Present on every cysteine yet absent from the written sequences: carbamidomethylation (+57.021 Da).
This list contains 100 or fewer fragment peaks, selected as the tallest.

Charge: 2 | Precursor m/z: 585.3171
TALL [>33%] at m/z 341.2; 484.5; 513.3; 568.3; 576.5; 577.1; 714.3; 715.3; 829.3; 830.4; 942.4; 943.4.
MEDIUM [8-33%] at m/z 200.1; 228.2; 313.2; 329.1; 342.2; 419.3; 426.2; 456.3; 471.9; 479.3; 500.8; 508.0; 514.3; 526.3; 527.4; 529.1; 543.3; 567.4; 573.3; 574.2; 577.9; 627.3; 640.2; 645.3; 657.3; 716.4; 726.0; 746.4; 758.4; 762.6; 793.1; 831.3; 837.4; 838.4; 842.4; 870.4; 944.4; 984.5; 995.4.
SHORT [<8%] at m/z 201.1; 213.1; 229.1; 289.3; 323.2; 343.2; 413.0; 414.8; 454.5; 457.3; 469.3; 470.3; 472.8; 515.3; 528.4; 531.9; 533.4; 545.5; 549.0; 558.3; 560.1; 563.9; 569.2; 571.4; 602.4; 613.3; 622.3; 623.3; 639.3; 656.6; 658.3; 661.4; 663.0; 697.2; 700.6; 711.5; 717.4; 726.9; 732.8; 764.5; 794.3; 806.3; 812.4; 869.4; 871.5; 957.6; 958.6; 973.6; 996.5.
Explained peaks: 513.3 y(4), 627.3 y(5) +N, 714.3 y(6) +S, 829.3 y(7) +D, 942.4 y(8) +L, 471.9 y(8)²⁺, 228.2 b(2) +NL, 341.2 b(3) +L, 456.3 b(4) +D, 543.3 b(5) +S, 657.3 b(6) +N, 995.4 b(9) +PQL, 812.4 y(7)-NH3, 323.2 b(3)-H2O, 639.3 b(6)-H2O, 640.2 b(6)-NH3, 200.1 a(2), 313.2 a(3), 576.5 prec-H2O²⁺, 457.3 b(4) M+1, 514.3 y(4) M+1, 658.3 b(6) M+1, 830.4 y(7) M+1, 996.5 b(9) M+1
Sequence: NLLDSNPQLR
Conf.: firm, 99%
Alternatives: nothing close
Error: -0.3 ppm
Cleavages seen: 6 of 9
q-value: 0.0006

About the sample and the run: The origin of the sample is Ceratopteris richardii. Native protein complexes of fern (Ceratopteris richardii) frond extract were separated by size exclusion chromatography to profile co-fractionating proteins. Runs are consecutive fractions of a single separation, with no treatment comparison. Sample conditions: run type: fraction series; material: frond extract; extract: native extract, size exclusion chromatography. Enzymatic digestion was performed using trypsin. Spectrometer: Orbitrap Fusion. Fragment masses are of low resolution, good to about 0.5 m/z.